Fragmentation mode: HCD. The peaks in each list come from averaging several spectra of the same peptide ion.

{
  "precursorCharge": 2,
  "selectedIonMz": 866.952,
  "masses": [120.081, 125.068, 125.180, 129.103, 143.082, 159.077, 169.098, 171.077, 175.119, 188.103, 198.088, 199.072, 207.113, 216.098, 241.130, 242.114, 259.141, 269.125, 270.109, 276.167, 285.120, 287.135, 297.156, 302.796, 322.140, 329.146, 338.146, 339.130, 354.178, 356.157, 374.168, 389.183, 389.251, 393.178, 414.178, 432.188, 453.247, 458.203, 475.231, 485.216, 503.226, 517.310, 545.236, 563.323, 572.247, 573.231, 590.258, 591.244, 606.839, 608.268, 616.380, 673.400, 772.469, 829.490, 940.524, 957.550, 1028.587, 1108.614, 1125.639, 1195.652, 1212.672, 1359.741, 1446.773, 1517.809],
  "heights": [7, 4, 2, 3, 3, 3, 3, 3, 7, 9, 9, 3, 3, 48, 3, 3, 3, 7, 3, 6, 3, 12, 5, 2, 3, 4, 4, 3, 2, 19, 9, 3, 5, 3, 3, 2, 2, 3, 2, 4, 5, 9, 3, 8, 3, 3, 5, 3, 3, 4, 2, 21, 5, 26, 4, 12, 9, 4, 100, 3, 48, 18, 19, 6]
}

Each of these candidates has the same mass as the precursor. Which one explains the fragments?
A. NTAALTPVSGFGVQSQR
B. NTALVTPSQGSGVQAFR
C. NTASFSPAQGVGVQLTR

NTASFSPAQGVGVQLTR, option C. Matches (b and y ions) = 5 for A, 6 for B and 21 for C.

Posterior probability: 99%
Assigned peaks: 175.12 = y1, 276.17 = y2, 389.25 = y3, 517.31 = y4, 616.38 = y5, 673.40 = y6, 772.47 = y7, 829.49 = y8, 957.55 = y9, 1028.59 = y10, 1125.64 = y11, 563.32 = y11++, 1212.67 = y12, 606.84 = y12++, 1359.74 = y13, 1446.77 = y14, 1517.81 = y15, 216.10 = b2, 287.14 = b3, 374.17 = b4, 608.27 = b6, 940.52 = y9-NH3, 1108.61 = y11-NH3, 1195.65 = y12-NH3, 198.09 = b2-H2O, 199.07 = b2-NH3, 269.13 = b3-H2O, 270.11 = b3-NH3, 356.16 = b4-H2O, 503.23 = b5-H2O, 590.26 = b6-H2O, 591.24 = b6-NH3, 188.10 = a2, 259.14 = a3, 159.08 = internal AS, 169.10 = internal PA, 297.16 = internal PAQ, 322.14 = internal SFS, 354.18 = internal PAQG, 393.18 = internal ASFS, 453.25 = internal PAQGV, 120.08 = imm. F